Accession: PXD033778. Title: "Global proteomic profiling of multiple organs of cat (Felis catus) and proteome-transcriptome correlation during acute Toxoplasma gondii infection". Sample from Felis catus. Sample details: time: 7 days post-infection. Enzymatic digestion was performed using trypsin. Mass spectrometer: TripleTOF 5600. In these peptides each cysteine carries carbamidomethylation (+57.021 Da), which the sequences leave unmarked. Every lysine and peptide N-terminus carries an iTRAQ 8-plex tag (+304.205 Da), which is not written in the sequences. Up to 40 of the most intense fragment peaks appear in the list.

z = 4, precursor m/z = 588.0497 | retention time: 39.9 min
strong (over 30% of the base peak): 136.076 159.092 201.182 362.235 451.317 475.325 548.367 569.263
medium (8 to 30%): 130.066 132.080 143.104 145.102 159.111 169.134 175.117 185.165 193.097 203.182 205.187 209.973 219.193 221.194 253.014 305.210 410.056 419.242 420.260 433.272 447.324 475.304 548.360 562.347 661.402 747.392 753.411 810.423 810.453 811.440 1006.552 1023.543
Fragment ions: 451.32 y1 +K, 433.27 b1 +Q, 747.39 b4 +QGE, 1023.54 b6 +LY, 562.35 y2-17, 136.08 Imm-Y, 159.09 Imm-W, 305.21 tag ion
Peptide: QQGELYMWDSIDQK
Match probability: 90%
Formula: C90[13C]14H161N25[15N]2O32S | Monoisotopic mass: 2348.1932 Da | Precursor error: -10.0 ppm | Protein's organism: Felis catus | Measured neutral mass: 2348.170 Da